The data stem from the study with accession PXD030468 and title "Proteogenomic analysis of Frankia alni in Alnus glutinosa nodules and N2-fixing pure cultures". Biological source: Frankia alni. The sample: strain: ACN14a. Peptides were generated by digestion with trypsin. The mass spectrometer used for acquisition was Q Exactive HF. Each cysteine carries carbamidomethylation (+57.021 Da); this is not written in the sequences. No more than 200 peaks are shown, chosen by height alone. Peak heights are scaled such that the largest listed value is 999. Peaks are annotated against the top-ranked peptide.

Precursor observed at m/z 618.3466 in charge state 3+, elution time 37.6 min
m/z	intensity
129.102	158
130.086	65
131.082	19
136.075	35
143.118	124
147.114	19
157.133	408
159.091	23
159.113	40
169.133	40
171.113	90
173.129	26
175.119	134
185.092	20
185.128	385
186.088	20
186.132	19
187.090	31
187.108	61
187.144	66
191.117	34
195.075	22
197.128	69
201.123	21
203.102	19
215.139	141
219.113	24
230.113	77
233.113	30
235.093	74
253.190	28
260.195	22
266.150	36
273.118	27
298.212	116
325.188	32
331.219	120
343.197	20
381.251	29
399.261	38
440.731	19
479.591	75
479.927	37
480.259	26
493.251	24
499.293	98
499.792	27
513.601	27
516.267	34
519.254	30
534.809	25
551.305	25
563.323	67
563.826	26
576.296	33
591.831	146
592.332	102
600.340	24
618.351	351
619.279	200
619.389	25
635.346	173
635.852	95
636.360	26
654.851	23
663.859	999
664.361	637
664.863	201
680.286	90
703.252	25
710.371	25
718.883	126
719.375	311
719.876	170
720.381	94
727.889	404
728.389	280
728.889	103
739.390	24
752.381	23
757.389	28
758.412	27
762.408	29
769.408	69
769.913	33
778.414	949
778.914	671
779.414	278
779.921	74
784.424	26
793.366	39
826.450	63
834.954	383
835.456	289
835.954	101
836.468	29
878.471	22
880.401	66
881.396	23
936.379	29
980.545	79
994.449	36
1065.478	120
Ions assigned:
157.133 a2
169.133 int PV-CO
175.119 y1
185.128 b2
186.088 int QG
186.132 b2 M+1
187.144 int IT-CO
197.128 int PV
215.139 int IT
230.113 int TQ
273.118 int QGS
298.212 b3
325.188 int GAPV
331.219 y2
343.197 int ITQ
381.251 b4-H2O
399.261 b4
499.293 y8++
499.792 y8++ M+1
534.809 y9++
563.323 y10++
563.826 y10++ M+1
591.831 y11++
592.332 y11++ M+1
635.346 y12++
635.852 y12++ M+1
654.851 y13-H2O++
663.859 y13++
664.361 y13++ M+1
664.863 y13++ M+2
718.883 y14-H2O++
719.375 y14-NH3++
719.876 y14-NH3++ M+1
720.381 y14-NH3++ M+2
727.889 y14++
728.389 y14++ M+1
728.889 y14++ M+2
769.408 y15-H2O++
769.913 y15-H2O++ M+1
778.414 y15++
778.914 y15++ M+1
779.414 y15++ M+2
779.921 y15++ M+3
784.424 y6-NH3
826.450 y16-NH3++
834.954 y16++
835.456 y16++ M+1
835.954 y16++ M+2
980.545 y8-NH3
Best hit: AIITQGSGGAPVEVIERR 99%
Modified residues: none | Formula: C79H137N25O26 | Cleavages seen: 11 of 17 | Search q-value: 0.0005 | Taxon: Frankia alni